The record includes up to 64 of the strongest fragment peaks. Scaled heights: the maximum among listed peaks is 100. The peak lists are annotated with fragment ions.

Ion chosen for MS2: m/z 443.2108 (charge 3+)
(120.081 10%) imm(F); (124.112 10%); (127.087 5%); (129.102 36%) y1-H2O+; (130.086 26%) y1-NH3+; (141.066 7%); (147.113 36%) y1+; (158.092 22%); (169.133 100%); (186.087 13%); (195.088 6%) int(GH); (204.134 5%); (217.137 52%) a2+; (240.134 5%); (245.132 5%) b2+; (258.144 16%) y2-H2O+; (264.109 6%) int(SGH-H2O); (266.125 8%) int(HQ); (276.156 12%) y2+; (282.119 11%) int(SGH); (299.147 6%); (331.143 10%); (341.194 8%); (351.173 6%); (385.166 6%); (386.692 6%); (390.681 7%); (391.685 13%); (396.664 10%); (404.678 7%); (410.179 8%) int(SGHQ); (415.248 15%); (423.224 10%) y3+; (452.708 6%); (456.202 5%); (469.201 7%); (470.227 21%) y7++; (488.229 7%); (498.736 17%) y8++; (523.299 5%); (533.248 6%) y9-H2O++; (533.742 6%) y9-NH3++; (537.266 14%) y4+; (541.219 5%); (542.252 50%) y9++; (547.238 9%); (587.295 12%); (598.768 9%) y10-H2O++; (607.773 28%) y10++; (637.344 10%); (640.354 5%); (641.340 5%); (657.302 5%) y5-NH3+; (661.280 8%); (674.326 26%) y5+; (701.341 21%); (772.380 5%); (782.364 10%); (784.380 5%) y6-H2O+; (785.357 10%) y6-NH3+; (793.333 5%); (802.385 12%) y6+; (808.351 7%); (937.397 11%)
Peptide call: LMSGHQHNFEK
Confidence: firm
Modified residues: none
Calculated monoisotopic mass: 1326.6139 Da
Mass error: -2.5 ppm
Matched intensity: 53%
Bond coverage: 10 of 10
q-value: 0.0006
Source protein: U5 small nuclear ribonucleoprotein 40 kDa protein (LOC113503864, A0A7E5WNS6)
Protein positions: 267-277
Organism: Trichoplusia ni
Precursor neutral mass: 1326.611 Da

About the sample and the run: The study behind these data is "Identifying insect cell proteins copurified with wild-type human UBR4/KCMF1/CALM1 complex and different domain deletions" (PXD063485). This one is from Trichoplusia ni. Complexes overexpressed in High Five cells, purified by HisTrap and size-exclusion chromatography; in-solution urea denaturation, DTT/IAA, digestion with trypsin, LysC or AspN (semi-specific N-terminal search); Orbitrap Exploris 480. Recorded for this sample: strain: High Five cells; material: purified recombinant human UBR4/KCMF1/CALM1 complex with copurified insect proteins; extract: HisTrap affinity and size-exclusion purification. Proteins were subjected to digestion with trypsin. Tandem mass spectra were obtained on Orbitrap Exploris 480 by means of HCD fragmentation.